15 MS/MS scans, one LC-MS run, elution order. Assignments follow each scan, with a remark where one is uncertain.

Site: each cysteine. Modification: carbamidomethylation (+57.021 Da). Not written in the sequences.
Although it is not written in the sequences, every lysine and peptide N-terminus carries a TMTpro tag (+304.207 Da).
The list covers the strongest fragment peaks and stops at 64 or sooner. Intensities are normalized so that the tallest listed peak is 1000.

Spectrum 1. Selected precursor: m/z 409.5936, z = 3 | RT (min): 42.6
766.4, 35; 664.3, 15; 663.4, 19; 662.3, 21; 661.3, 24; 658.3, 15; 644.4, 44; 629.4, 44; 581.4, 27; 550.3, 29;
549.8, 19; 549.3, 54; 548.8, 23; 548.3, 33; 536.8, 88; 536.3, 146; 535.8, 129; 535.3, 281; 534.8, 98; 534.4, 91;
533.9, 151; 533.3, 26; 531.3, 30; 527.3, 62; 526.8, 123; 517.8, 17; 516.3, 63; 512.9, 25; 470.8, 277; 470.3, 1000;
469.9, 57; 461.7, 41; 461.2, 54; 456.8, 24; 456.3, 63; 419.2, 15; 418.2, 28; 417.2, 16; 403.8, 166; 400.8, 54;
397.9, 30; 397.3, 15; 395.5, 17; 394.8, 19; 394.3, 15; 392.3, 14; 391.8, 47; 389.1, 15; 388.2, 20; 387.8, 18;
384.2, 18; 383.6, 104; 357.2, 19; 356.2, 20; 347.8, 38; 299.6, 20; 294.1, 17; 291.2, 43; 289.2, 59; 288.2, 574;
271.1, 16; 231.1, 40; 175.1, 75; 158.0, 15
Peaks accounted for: y1 at 175.1, y2 at 288.2, y4 at 516.3, y5 at 629.4, y6 at 766.4, y6^2+ at 383.6, b1^2+ at 231.1, b2^2+ at 299.6, b5^2+ at 470.3, b6^2+ at 526.8, precursor-18^3+ at 403.8
Putative peptide: RHLVEIR (prob. 65%); else RHLVELR (prob. 30%)
The sequence fits with Ile and with Leu.

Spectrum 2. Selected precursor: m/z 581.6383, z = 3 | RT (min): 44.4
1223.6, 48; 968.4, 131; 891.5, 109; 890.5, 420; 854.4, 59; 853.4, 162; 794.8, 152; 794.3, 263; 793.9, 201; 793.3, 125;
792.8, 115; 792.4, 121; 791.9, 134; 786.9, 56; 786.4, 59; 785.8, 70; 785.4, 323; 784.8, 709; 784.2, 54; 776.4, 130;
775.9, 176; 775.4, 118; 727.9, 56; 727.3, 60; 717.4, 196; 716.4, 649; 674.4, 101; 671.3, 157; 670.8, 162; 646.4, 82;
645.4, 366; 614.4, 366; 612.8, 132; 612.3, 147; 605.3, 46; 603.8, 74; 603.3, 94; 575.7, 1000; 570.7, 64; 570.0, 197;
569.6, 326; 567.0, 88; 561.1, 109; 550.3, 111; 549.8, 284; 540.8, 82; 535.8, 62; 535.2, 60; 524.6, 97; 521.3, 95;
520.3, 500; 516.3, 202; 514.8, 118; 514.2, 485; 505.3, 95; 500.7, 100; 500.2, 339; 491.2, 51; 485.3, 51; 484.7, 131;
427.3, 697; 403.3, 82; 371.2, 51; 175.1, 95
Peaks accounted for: y1 at 175.1, y3 at 403.3, y4 at 516.3, y5 at 645.4, y6 at 716.4, y7 at 853.4, y7^2+ at 427.3, y8 at 968.4, y8^2+ at 484.7, y9^2+ at 535.2, y11 at 1223.6, y11^2+ at 612.3, b2 at 520.3, b4 at 674.4, b5 at 775.4, b6 at 890.5, b7^2+ at 514.2, b8^2+ at 549.8, b9^2+ at 614.4, b10^2+ at 670.8, b11^2+ at 727.3, b12^2+ at 784.8, y11-18^2+ at 603.3, b7-18^2+ at 505.3, b8-18^2+ at 540.8, b9-18^2+ at 605.3, b12-18^2+ at 775.9, precursor-18^3+ at 575.7, b2 iso1 at 521.3, y5 iso1 at 646.4, y6 iso1 at 717.4, y7 iso1 at 854.4, b6 iso1 at 891.5
Putative peptide: TNPGTDHAELIDR (prob. 99%)

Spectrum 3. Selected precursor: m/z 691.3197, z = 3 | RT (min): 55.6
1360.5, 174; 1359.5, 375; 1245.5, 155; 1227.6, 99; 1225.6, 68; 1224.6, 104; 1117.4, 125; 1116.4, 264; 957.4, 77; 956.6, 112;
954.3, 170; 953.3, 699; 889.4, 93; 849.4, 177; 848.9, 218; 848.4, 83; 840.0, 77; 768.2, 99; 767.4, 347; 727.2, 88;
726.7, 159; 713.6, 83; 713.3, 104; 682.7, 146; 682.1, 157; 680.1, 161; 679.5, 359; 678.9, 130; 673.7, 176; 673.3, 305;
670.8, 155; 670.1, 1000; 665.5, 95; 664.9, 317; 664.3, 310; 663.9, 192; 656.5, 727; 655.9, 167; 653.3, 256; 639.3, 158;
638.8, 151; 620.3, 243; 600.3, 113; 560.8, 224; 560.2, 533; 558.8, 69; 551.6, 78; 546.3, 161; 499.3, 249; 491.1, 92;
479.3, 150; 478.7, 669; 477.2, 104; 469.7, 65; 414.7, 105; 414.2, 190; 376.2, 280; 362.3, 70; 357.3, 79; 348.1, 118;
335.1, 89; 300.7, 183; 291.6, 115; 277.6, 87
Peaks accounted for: y4 at 376.2, y5 at 491.1, y6 at 620.3, y7 at 767.4, y8 at 953.3, y8^2+ at 477.2, y9 at 1116.4, y9^2+ at 558.8, y10 at 1245.5, y11 at 1359.5, y11^2+ at 680.1, b1 at 362.3, b2 at 499.3, b3 at 600.3, b3^2+ at 300.7, b4 at 713.3, b4^2+ at 357.3, b5^2+ at 414.2, b6 at 956.6, b6^2+ at 478.7, b7^2+ at 560.2, b8^2+ at 653.3, b9^2+ at 726.7, b11^2+ at 848.9, b6-18^2+ at 469.7, b11-18^2+ at 840.0, y7 iso1 at 768.2, y8 iso1 at 954.3, y9 iso1 at 1117.4, y11 iso1 at 1360.5
Putative peptide: GHTINEYWM(+15.99)EDSGGR (prob. 99%)

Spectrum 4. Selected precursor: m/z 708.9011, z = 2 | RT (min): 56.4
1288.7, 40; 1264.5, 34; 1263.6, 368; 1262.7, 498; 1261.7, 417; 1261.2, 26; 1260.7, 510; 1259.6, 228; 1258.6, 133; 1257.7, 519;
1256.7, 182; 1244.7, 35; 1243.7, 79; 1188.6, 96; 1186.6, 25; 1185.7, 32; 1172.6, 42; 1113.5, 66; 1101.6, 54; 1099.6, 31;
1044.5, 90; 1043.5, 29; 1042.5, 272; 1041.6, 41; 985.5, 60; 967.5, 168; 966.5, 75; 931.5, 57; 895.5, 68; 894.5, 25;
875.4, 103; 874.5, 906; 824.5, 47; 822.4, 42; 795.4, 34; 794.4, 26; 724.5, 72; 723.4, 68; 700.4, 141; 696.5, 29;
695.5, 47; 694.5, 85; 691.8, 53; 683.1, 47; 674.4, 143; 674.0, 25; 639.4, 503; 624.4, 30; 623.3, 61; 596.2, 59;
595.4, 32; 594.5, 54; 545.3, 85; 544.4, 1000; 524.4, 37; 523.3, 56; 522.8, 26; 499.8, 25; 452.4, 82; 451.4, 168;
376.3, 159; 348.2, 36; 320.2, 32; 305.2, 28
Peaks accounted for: y1 at 451.4, y3 at 623.3, y4 at 694.5, y6 at 894.5, y7 at 1041.6, b1 at 376.3, b2 at 523.3, b3 at 594.5, b4 at 723.4, b5 at 794.4, b7 at 966.5, a1 at 348.2, y3 iso1 at 624.4
Putative peptide: AFAEAGDK (prob. 90%)

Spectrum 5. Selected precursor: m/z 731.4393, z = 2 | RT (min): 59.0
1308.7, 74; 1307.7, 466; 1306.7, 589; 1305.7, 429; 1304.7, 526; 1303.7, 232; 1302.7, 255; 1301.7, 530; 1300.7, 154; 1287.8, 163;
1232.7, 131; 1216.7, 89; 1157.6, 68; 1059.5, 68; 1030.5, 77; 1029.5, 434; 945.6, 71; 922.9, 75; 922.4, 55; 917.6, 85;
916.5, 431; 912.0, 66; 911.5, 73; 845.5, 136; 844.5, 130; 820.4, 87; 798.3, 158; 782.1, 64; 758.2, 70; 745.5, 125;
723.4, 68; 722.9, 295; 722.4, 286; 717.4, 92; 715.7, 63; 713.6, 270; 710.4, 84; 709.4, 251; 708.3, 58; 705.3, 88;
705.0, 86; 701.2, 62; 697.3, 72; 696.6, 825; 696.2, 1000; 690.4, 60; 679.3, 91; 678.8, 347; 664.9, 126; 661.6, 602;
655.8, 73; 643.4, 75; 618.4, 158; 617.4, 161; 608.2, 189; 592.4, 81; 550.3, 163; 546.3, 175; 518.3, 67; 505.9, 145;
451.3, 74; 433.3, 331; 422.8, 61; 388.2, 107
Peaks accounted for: y7 at 717.4, y8 at 845.5, y9 at 916.5, y10 at 1029.5, b1 at 433.3, b2 at 546.3, b3 at 617.4, b4 at 745.5, b5 at 844.5, b6 at 945.6, b9 at 1216.7, b10 at 1287.8, a2 at 518.3, precursor-18^2+ at 722.4, y9 iso1 at 917.6, y10 iso1 at 1030.5
Putative peptide: QIAQVTTAVAR (prob. 99%)

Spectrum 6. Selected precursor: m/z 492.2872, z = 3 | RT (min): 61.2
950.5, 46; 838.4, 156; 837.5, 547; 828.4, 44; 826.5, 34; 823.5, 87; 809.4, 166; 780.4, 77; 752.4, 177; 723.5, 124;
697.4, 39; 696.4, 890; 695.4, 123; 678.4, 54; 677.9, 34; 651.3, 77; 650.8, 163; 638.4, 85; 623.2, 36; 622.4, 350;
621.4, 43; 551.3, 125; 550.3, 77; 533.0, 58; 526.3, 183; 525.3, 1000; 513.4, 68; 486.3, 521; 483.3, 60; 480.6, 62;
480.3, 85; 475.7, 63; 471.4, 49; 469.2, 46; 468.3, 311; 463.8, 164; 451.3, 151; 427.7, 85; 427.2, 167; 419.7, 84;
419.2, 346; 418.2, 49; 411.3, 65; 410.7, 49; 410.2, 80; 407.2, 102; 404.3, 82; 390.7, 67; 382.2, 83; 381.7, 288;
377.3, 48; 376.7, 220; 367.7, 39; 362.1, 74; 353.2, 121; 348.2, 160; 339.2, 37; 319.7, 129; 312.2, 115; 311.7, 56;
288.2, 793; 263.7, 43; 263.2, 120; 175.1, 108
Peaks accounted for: y1 at 175.1, y2 at 312.2, y4 at 468.3, y5 at 525.3, y5^2+ at 263.2, y6 at 638.4, y6^2+ at 319.7, y7 at 695.4, y7^2+ at 348.2, y8 at 752.4, y8^2+ at 376.7, y9^2+ at 427.2, b1 at 404.3, b2 at 551.3, b3 at 622.4, b4 at 723.5, b5 at 780.4, b6 at 837.5, b6^2+ at 419.2, b7 at 950.5, b7^2+ at 475.7, b9^2+ at 533.0, b11^2+ at 650.8, y4-17 at 451.3, y6-17 at 621.4, y7-17 at 678.4, y9-18^2+ at 418.2, precursor-18^3+ at 486.3, y4 iso1 at 469.2, y5 iso1 at 526.3, b3 iso1 at 623.2, b6 iso1 at 838.4
Putative peptide: VFATGGLGGVHR (prob. 99%)

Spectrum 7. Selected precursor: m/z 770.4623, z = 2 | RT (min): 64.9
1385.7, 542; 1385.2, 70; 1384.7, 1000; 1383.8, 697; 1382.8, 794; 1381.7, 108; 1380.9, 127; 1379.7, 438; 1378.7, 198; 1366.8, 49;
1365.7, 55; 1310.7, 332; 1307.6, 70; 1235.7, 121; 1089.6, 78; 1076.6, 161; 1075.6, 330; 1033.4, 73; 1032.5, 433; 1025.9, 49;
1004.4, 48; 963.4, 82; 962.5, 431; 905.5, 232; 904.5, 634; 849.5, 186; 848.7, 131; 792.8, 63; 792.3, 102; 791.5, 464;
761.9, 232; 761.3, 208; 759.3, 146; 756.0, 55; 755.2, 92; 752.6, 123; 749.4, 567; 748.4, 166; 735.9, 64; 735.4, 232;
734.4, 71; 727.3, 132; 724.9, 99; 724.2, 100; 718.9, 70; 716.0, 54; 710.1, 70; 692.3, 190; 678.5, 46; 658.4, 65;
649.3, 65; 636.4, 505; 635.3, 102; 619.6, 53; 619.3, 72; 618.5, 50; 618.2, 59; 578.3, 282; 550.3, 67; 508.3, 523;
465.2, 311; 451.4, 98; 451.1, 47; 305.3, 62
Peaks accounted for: y1 at 451.4, y2 at 508.3, y3 at 636.4, y4 at 749.4, y6 at 905.5, y7 at 962.5, y8 at 1075.6, b1 at 465.2, b2 at 578.3, b3 at 635.3, b4 at 692.3, b5 at 791.5, b6 at 904.5, b7 at 1032.5, b8 at 1089.6, y3-17 at 619.3, a2 at 550.3, precursor-18^2+ at 761.3, b5 iso1 at 792.3, y7 iso1 at 963.4, b7 iso1 at 1033.4, y8 iso1 at 1076.6
Putative peptide: CLGGVIQGK (prob. 99%)

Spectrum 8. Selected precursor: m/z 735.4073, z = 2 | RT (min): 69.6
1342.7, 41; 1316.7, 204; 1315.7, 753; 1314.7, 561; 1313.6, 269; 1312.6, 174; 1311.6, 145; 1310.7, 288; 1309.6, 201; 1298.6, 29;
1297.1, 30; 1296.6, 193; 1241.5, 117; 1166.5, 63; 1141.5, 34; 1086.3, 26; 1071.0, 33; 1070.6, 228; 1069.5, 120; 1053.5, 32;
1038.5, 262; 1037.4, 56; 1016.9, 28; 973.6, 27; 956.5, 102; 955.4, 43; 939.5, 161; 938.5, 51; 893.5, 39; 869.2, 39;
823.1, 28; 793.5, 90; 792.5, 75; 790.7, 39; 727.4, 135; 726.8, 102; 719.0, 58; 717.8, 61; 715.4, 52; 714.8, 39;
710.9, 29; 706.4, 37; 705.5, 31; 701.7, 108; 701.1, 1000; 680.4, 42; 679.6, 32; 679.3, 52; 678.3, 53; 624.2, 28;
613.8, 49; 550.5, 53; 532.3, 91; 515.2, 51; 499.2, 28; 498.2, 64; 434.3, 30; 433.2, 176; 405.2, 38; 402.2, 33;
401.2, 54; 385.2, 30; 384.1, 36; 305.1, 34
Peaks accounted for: y3 at 401.2, y5 at 678.3, y8 at 1037.4, b1 at 433.2, b2 at 532.3, b3 at 679.3, b4 at 792.5, b5 at 955.4, b6 at 1069.5, b7 at 1166.5, y3-17 at 384.1, y4-17 at 498.2, a1 at 405.2, b1 iso1 at 434.3, y4-17 iso1 at 499.2
Putative peptide: QVFLYNPER (prob. 90%)

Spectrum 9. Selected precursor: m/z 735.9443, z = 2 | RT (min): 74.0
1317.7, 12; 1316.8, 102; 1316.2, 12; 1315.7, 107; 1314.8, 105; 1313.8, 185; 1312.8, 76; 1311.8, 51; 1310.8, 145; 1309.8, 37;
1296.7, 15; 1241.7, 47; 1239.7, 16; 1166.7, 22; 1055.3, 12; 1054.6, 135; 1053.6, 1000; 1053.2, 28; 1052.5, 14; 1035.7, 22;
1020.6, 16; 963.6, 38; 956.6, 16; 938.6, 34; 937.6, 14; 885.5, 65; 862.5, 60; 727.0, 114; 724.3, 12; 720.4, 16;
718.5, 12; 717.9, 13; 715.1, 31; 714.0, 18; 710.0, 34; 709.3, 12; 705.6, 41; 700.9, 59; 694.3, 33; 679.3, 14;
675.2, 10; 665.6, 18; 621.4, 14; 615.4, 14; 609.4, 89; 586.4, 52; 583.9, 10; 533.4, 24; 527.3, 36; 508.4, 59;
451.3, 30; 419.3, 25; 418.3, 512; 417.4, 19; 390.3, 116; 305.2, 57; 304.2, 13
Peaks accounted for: y1 at 451.3, y2 at 508.4, y3 at 609.4, y5 at 885.5, y7 at 1053.6, y7^2+ at 527.3, b1 at 418.3, b3 at 586.4, b5 at 862.5, b6 at 963.6, b7 at 1020.6, y6-18 at 938.6, y7-18 at 1035.7, a1 at 390.3, precursor-18^2+ at 727.0, b1 iso1 at 419.3, y7 iso1 at 1054.6
Putative peptide: LPAFETGK (prob. 99%)

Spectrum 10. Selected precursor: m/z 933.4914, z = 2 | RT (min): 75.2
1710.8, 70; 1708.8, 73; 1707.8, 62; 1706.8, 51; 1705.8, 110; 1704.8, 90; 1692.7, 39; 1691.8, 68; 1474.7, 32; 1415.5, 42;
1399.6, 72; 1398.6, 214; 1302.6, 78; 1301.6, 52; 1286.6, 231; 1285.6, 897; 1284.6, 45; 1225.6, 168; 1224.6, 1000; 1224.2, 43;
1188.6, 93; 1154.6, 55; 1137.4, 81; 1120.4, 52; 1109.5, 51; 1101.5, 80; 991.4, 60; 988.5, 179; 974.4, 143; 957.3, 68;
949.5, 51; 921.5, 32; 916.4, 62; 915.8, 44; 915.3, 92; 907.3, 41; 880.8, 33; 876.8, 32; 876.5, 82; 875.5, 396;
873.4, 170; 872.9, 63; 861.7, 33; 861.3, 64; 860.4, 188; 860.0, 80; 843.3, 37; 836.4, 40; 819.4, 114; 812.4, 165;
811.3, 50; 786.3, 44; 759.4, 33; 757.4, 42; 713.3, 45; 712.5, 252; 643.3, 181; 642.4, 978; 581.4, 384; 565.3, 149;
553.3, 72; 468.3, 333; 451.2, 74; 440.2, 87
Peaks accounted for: y6 at 642.4, y7 at 757.4, y10 at 1101.5, y11 at 1188.6, y12 at 1285.6, y13 at 1398.6, b1 at 468.3, b2 at 581.4, b5 at 836.4, b6 at 949.5, b7 at 1109.5, b8 at 1224.6, b13 at 1691.8, a1 at 440.2, a2 at 553.3, a6 at 921.5, b8 iso1 at 1225.6, y12 iso1 at 1286.6, y13 iso1 at 1399.6, b13 iso1 at 1692.7
Putative peptide: YIPSAICDPAAIDR (prob. 99%)

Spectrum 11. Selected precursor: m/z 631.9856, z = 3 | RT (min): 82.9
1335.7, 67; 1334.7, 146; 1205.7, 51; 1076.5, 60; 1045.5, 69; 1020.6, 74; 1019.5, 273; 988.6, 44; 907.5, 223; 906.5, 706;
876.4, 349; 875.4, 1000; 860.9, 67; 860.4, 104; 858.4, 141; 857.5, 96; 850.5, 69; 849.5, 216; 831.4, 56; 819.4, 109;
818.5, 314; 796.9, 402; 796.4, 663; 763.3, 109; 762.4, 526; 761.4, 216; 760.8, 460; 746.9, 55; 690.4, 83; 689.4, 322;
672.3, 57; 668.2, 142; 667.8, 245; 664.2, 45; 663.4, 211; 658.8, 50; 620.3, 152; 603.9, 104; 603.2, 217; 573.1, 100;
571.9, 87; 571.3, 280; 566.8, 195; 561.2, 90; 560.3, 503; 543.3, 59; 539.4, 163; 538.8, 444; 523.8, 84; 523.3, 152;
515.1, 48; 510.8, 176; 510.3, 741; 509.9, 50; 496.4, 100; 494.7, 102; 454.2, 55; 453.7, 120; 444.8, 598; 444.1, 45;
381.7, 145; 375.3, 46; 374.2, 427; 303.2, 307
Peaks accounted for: y2 at 303.2, y3 at 374.2, y4 at 560.3, y5 at 689.4, y6 at 818.5, y7 at 875.4, y8 at 988.6, y8^2+ at 494.7, y9 at 1045.5, y9^2+ at 523.3, y10^2+ at 566.8, b3 at 663.4, b4 at 762.4, b4^2+ at 381.7, b5 at 849.5, b6 at 906.5, b7 at 1019.5, b7^2+ at 510.3, b8 at 1076.5, b8^2+ at 538.8, b9 at 1205.7, b9^2+ at 603.2, b10 at 1334.7, b10^2+ at 667.8, b11^2+ at 760.8, b12^2+ at 796.4, b13^2+ at 860.4, y4-17 at 543.3, y5-17 at 672.3, y7-17 at 858.4, b5-18 at 831.4, b10-18^2+ at 658.8, y3 iso1 at 375.3, y4 iso1 at 561.2, b3 iso1 at 664.2, y5 iso1 at 690.4, b4 iso1 at 763.3, y6 iso1 at 819.4, b5 iso1 at 850.5, y7 iso1 at 876.4, b6 iso1 at 907.5, b7 iso1 at 1020.6, b10 iso1 at 1335.7
Putative peptide: GWDVSGLGEEWAQR (prob. 99%)

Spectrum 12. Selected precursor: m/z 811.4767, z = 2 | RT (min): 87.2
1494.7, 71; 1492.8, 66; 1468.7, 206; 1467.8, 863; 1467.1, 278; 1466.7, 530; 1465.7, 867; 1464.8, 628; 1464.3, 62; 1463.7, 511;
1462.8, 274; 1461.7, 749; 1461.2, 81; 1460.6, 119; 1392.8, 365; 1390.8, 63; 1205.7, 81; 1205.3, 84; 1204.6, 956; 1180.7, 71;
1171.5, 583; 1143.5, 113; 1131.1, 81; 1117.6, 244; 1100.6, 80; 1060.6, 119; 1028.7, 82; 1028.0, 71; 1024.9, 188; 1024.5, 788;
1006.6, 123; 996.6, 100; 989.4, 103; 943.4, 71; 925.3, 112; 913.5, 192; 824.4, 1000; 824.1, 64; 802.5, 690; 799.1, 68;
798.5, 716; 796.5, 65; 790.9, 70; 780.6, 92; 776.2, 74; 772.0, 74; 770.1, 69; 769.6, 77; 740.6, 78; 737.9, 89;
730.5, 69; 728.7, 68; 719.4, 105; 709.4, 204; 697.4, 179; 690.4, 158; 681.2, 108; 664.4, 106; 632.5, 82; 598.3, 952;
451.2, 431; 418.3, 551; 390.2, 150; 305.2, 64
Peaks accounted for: y1 at 451.2, y2 at 598.3, y3 at 697.4, y4 at 798.5, y5 at 913.5, y6 at 1060.6, y7 at 1117.6, y8 at 1204.6, b1 at 418.3, b4 at 709.4, b5 at 824.4, b6 at 925.3, b7 at 1024.5, b8 at 1171.5, y7-17 at 1100.6, b7-18 at 1006.6, a1 at 390.2, a5 at 796.5, a8 at 1143.5, precursor-18^2+ at 802.5
Putative peptide: LSGFDTVFK (prob. 99%)

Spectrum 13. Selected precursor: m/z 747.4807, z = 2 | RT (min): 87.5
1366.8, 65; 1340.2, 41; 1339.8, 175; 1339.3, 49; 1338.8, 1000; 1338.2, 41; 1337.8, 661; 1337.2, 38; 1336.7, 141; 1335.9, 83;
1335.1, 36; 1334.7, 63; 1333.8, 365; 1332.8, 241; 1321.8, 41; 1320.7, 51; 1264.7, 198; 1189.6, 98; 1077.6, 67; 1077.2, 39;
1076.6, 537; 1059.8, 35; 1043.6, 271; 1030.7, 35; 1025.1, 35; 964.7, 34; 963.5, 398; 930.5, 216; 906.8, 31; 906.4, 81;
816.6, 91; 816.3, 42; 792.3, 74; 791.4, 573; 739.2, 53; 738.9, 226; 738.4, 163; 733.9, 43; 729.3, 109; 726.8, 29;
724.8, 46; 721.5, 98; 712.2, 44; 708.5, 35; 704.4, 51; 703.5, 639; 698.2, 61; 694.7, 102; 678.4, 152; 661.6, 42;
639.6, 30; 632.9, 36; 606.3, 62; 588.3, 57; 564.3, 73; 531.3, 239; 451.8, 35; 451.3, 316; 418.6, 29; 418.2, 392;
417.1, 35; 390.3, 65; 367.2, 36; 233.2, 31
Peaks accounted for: y1 at 451.3, y2 at 564.3, y3 at 678.4, y4 at 791.4, y5 at 906.4, y6 at 963.5, y7 at 1076.6, b1 at 418.2, b2 at 531.3, b3 at 588.3, b4 at 703.5, b5 at 816.6, b6 at 930.5, b7 at 1043.6, a1 at 390.3, precursor-18^2+ at 738.4, b4 iso1 at 704.4, y4 iso1 at 792.3, y6 iso1 at 964.7
Putative peptide: LLGDLNIK (prob. 99%)

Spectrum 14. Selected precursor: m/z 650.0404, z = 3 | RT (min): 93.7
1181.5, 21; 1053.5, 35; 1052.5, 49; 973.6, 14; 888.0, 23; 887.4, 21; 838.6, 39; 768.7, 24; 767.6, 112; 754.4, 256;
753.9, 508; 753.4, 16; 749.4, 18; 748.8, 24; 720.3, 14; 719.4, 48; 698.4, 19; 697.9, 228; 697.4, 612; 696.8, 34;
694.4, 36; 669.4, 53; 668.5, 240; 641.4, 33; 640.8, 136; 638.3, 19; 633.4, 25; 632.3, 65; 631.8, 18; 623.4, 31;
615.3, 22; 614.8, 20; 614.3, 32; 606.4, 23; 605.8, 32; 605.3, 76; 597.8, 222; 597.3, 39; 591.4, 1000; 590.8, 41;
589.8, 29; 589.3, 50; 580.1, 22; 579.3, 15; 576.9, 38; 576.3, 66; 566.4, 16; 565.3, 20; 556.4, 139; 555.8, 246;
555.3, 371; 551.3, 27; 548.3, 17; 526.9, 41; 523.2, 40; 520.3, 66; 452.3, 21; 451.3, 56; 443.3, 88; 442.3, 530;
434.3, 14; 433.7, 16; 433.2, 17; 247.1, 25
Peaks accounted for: y4 at 442.3, y5 at 555.3, y6 at 668.5, y7 at 767.6, y8 at 838.6, b2 at 551.3, b7^2+ at 555.8, b8 at 1181.5, b8^2+ at 591.4, b9^2+ at 640.8, b10^2+ at 697.4, b11^2+ at 753.9, b14^2+ at 887.4, y4 iso1 at 443.3, y6 iso1 at 669.4, y7 iso1 at 768.7
Putative peptide: FVTEEEAAVLLPAVR (prob. 99%)

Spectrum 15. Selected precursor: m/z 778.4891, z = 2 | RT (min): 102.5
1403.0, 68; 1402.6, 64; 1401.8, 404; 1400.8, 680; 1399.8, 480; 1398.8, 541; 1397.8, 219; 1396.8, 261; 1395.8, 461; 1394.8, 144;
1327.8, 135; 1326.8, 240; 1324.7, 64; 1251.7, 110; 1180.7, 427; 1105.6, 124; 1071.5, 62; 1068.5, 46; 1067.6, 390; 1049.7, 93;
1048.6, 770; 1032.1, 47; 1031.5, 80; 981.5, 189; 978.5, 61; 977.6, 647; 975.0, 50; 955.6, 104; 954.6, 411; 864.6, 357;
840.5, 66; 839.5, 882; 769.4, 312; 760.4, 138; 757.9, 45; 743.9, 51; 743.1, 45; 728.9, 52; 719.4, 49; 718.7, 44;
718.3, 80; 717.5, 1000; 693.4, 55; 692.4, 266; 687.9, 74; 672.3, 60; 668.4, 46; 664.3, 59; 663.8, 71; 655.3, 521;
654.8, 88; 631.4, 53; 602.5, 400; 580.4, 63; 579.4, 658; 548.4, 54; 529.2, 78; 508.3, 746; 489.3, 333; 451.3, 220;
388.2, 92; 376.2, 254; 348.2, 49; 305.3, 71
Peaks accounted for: y1 at 451.3, y2 at 508.3, y3 at 579.4, y4 at 692.4, y5 at 839.5, y6 at 954.6, y7 at 1067.6, y8 at 1180.7, b1 at 376.2, b2 at 489.3, b3 at 602.5, b4 at 717.5, b5 at 864.6, b6 at 977.6, b7 at 1048.6, b8 at 1105.6, a1 at 348.2, precursor-18^2+ at 769.4, y3 iso1 at 580.4, y4 iso1 at 693.4, y5 iso1 at 840.5, y6 iso1 at 955.6, b6 iso1 at 978.5, b7 iso1 at 1049.7, y7 iso1 at 1068.5
Putative peptide: ALLDFLAGK (prob. 99%)

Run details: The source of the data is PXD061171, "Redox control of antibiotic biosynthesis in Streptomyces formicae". The sample was sourced from Streptomyces formicae. Sample conditions: material: whole-cell biomass; medium: SFM agar; time: 5 days growth. The peptides come from proteins digested with trypsin. Precursors were fragmented using CID; instrument: Orbitrap Eclipse. Fragment tolerance: 0.5 m/z.